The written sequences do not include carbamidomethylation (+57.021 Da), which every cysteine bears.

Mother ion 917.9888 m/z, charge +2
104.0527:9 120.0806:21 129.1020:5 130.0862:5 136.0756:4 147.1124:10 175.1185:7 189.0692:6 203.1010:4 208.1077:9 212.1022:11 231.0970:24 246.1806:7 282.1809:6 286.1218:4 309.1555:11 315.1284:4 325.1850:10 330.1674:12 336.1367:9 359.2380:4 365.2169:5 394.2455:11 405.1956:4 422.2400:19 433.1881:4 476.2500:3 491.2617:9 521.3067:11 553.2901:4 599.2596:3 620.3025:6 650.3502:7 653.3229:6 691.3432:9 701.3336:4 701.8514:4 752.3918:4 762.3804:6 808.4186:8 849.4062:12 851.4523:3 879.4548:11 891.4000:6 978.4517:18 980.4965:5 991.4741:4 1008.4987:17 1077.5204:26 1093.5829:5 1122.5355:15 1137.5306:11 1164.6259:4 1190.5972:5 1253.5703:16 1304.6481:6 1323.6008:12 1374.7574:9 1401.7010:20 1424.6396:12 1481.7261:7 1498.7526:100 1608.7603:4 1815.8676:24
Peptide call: TEVMPLALEVVNTYQK
Assignment confidence: 99%
Modifications: none | Bonds covered: 10 of 15 | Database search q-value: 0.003 | Precursor neutral mass: 1833.963 Da
Marked peaks:
- 104.0527: imm(M)
- 129.1020: y1-H2O
- 130.0862: y1-NH3
- 136.0756: imm(Y)
- 147.1124: y1
- 203.1010: a2
- 231.0970: b2
- 330.1674: b3
- 653.3229: y5
- 752.3918: y6
- 851.4523: y7
- 980.4965: y8
- 1093.5829: y9
- 1164.6259: y10
- 1374.7574: y12

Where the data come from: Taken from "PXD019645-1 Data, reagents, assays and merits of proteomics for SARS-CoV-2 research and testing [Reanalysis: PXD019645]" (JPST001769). Digestion: trypsin. The measurements were made on Orbitrap Fusion Lumos.